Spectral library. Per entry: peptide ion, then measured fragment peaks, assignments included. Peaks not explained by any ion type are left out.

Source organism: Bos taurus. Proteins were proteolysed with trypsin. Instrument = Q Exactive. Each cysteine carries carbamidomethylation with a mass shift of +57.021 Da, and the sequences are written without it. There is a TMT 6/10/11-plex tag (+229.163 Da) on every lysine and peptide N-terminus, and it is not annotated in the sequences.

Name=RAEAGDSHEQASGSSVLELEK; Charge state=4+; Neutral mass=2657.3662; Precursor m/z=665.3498
101.071|9 <Q immonium>
102.055|19 <E immonium>
110.072|40 <H immonium>
112.087|11 <R-NH3 immonium>
215.139|22 <internal LE-CO>
230.170|100 <whole tag>
243.134|19 <internal LE>
376.276|92 <y1>
394.862|8 <b9³⁺>
415.222|16 <b6²⁺>
437.548|30 <b10³⁺>
461.226|18 <b11³⁺>
487.310|15 <y2-H2O>
505.319|95 <y2>
509.245|10 <b13³⁺>
527.268|15 <b8²⁺>
591.789|23 <b9²⁺>
618.403|54 <y3>
655.815|31 <b10²⁺>
657.387|22 <b4>
691.336|16 <b11²⁺>
729.437|11 <y4-H2O>
734.851|10 <b12²⁺>
747.446|42 <y4>
763.361|10 <b13²⁺>
797.875|11 <b14-H2O²⁺>
798.375|12 <b14-H2O²⁺ M+1>
806.880|14 <b14²⁺>
829.437|21 <b6>
841.389|49 <b15-H2O²⁺>
850.395|22 <b15²⁺>
860.530|17 <y5>
890.924|18 <b16-H2O²⁺>
899.928|17 <b16²⁺>
1020.997|10 <b18²⁺>
Assignment confidence: 99%

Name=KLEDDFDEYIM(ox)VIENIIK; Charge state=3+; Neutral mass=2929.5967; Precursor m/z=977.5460
120.081|40 <F immonium>
136.076|39 <Y immonium>
230.170|78 <whole tag>
376.276|56 <y1>
472.795|14 <b4²⁺>
489.360|36 <y2>
530.308|27 <b5²⁺>
587.429|8 <b1>
602.445|11 <y3>
661.355|49 <b7²⁺>
716.488|19 <y4>
725.878|56 <b8²⁺>
807.409|44 <b9²⁺>
827.521|6 <y5-H2O>
845.530|56 <y5>
863.951|14 <b10²⁺>
944.586|8 <b4>
956.210|100 <precursor-CH4SO³⁺>
958.615|15 <y6>
1059.609|10 <b5>
1321.694|9 <b7>
1450.744|8 <b8>
Assignment confidence: 90%

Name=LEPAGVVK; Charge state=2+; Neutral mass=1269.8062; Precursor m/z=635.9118
102.055|3 <E immonium>
230.170|100 <whole tag>
315.259|13 <a1>
325.186|4 <internal PAGV>
343.254|18 <b1>
376.275|38 <y1>
444.302|9 <a2>
472.296|27 <b2>
475.344|10 <y2>
631.434|5 <y4>
697.412|4 <b5>
702.475|3 <y5>
768.482|3 <a6>
796.477|4 <b6>
799.523|22 <y6>
928.569|5 <y7>
Assignment confidence: 99%

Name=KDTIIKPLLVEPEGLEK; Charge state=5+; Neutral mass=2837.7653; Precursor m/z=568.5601
102.055|26 <E immonium>
230.170|66 <whole tag>
244.157|14 <y2-H2O²⁺>
284.124|31 <internal PEG>
351.731|34 <b2²⁺>
376.275|89 <y1>
402.255|9 <b3²⁺>
451.263|13 <y6²⁺>
458.797|10 <b4²⁺>
462.981|32 <b6³⁺>
487.307|15 <y2-H2O>
505.318|100 <y2>
533.027|63 <b8³⁺>
570.721|82 <b9³⁺>
603.744|51 <b10³⁺>
618.405|10 <y3>
646.758|83 <b11³⁺>
675.423|33 <y4>
693.969|21 <b6²⁺>
741.130|8 <b14³⁺>
799.035|11 <b8²⁺>
804.467|9 <y5>
855.576|15 <b9²⁺>
901.518|9 <y6>
905.115|13 <b10²⁺>
969.634|15 <b11²⁺>
Assignment confidence: 99%

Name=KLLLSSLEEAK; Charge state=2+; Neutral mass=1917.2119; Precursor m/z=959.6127
230.170|100 <whole tag>
376.275|39 <y1>
447.312|15 <y2>
559.429|5 <a1>
576.354|6 <y3>
587.428|18 <b1>
671.945|2 <b8²⁺>
672.523|3 <a2>
700.512|9 <b2>
705.400|5 <y4>
736.467|2 <b9²⁺>
785.605|2 <a3>
813.597|11 <b3>
818.488|3 <y5>
905.510|4 <y6>
926.676|6 <b4>
950.613|6 <precursor-H2O²⁺>
992.550|7 <y7>
1013.714|4 <b5>
1100.737|3 <b6>
1105.633|6 <y8>
1218.732|4 <y9>
1331.796|3 <y10>
1342.885|5 <b8>
1471.923|4 <b9>
1542.954|2 <b10>
Assignment confidence: 99%

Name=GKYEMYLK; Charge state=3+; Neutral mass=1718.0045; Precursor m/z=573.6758
102.055|7 <E immonium>
136.076|31 <Y immonium>
230.170|100 <whole tag>
287.191|5 <b1>
376.275|42 <y1>
404.261|4 <b3²⁺>
468.782|18 <b4²⁺>
489.359|13 <y2>
534.299|10 <b5²⁺>
615.832|11 <b6²⁺>
652.421|9 <y3>
672.368|5 <b7²⁺>
912.497|4 <y5>
936.554|4 <b4>
Assignment confidence: 99%